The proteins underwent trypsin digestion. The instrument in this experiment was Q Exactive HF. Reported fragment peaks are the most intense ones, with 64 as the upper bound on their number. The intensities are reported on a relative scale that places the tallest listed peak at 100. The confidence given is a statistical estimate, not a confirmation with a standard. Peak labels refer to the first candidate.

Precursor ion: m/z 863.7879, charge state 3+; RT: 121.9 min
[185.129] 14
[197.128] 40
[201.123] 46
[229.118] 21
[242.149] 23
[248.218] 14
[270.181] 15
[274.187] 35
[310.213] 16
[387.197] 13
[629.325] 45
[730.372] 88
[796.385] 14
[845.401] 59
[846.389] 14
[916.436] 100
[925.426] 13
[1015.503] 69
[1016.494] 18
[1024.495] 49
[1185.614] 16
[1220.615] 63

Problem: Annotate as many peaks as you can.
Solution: 274.187 y2 +VR, 629.325 y5 +PEE, 730.372 y6 +T, 845.401 y7 +D, 916.436 y8 +A, 1015.503 y9 +V, 1185.614 y11 +GI, 229.118 b2 +DL, 796.385 b6, 925.426 b7 +E, 1024.495 b8 +V, 1220.615 b10 +PV, 201.123 a2, 185.129 LA internal, 197.128 VP internal, 242.149 LAG internal, 270.181 GIV internal, 310.213 PVL internal

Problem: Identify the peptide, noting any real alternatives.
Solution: DLFEKYEVPVLAGIVADTPEEVR, very high

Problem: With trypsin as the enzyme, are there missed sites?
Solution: The missed-cleavage count is 1, with no cut after K5.

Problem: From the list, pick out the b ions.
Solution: b2, b6, b7, b8 and b10.